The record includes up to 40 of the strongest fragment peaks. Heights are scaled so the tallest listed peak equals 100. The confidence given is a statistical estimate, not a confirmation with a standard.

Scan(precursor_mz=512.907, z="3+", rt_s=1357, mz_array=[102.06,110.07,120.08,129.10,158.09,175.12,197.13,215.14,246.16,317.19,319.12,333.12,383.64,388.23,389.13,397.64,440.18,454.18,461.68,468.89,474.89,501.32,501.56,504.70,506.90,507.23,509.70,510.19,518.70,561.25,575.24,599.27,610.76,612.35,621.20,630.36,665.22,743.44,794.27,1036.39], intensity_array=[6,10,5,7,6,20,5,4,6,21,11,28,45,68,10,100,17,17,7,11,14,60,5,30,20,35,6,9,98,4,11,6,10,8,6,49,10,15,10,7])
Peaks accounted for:
  175.12 y1
  246.16 y2
  317.19 y3
  388.23 y4
  501.32 y5
  630.36 y6
  743.44 y7
  599.27 y11++
  474.89 y13+++
  665.22 b6
  794.27 b7
  1036.39 b9
  158.09 y1-NH3
  612.35 y6-H2O
  506.90 prec-H2O+++
  507.23 prec-NH3+++
  102.06 Imm-E
Sequence: NPQTGEEIEIAAAR, carrying a calcium ion in place of two protons (+37.947 Da) at an undetermined site
Certainty: fairly confident
Observed mass: 1535.699 Da

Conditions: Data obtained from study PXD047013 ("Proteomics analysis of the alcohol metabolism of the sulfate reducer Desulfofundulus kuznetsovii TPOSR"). Taxonomy: Desulfofundulus sp. TPOSR. Experimental condition: strain: TPOSR (DSM 110707); genome: GCF_011393055.1; material: cells; treatment: lactate (20 mM) as electron donor; time: mid-exponential phase. Enzyme used for proteolysis: trypsin. MS instrument: Orbitrap Exploris 480 | fragmentation: HCD.